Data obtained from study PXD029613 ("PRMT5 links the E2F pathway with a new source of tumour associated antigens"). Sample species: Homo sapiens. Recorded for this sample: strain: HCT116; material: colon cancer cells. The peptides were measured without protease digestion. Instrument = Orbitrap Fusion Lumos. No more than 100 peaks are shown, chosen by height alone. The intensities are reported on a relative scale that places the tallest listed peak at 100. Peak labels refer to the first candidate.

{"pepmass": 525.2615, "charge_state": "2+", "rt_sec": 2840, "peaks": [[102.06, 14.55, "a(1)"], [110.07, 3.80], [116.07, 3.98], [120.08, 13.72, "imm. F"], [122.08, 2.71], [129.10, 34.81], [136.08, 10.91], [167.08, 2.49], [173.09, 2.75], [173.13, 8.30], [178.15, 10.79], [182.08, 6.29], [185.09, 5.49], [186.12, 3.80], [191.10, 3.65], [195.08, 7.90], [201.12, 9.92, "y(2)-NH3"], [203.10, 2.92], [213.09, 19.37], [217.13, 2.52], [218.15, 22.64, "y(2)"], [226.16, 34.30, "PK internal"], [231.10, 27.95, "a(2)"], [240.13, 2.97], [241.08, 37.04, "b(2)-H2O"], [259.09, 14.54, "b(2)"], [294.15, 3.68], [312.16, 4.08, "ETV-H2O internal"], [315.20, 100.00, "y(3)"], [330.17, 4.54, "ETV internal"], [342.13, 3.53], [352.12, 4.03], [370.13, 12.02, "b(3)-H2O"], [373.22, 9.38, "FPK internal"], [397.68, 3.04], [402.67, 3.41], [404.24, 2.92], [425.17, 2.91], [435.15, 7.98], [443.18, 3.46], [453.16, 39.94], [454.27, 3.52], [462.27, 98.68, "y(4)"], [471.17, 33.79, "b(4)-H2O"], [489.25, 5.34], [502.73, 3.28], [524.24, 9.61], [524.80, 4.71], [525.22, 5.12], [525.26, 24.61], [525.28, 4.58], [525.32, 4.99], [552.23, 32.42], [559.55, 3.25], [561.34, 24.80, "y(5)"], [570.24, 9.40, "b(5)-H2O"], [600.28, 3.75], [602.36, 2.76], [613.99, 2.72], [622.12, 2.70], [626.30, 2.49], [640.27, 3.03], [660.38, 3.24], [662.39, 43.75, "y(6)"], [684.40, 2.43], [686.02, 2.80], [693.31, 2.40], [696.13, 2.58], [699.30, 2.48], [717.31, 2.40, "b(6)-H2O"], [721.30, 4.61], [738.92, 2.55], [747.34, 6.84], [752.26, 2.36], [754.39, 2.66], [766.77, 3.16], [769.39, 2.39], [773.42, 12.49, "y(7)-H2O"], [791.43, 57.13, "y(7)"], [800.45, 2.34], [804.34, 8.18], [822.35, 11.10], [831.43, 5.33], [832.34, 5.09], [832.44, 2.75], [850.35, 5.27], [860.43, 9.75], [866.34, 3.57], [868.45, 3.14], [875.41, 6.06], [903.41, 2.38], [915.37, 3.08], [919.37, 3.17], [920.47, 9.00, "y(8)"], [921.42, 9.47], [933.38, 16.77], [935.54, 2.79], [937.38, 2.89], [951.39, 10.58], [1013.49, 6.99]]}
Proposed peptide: EEETVFPKA (secure, 99%)
Mods: none
Theoretical neutral mass: 1048.5077 Da
Precursor error: +0.7 ppm
Bond coverage: 7 of 8
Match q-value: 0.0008
Protein match: Nucleolar RNA helicase 2 (DDX21, Q9NR30)
Organism: Homo sapiens